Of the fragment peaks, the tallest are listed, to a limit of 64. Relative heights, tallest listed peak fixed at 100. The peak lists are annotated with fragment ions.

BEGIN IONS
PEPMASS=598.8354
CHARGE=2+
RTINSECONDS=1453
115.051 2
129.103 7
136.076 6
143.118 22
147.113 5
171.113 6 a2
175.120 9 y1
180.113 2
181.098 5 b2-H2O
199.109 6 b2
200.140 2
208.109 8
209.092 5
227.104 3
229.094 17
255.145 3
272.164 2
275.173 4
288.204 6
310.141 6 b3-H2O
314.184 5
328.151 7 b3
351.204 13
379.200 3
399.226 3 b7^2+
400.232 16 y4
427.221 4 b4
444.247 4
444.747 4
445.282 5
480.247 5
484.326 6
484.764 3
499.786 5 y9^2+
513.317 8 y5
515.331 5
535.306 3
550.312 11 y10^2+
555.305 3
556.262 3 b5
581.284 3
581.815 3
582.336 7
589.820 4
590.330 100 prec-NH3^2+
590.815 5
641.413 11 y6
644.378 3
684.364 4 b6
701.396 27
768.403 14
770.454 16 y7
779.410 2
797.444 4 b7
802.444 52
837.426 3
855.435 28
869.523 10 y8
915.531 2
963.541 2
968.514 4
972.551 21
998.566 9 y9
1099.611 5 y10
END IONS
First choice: PTEVEKIPGAR, 99%
Modifications: none | Formula: C52H89N15O17 | Monoisotopic mass: 1195.6561 Da | Precursor mass error: +0.1 ppm | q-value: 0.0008 | Protein: 4-hydroxy-tetrahydrodipicolinate reductase (dapB, A0A1M6B6A5) | Protein positions: 172-182 | Precursor neutral mass: 1195.656 Da | Order not fixed by the main ion series: P8-A10

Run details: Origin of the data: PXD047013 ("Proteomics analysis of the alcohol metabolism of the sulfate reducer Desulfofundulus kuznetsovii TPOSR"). Sample source (organism): Desulfofundulus sp. TPOSR. Sample details: strain: TPOSR (DSM 110707); genome: GCF_011393055.1; material: cells; treatment: lactate (20 mM) as electron donor; time: mid-exponential phase. The digesting enzyme was trypsin. The fragmentation method was HCD, and the measurements were made on Orbitrap Exploris 480.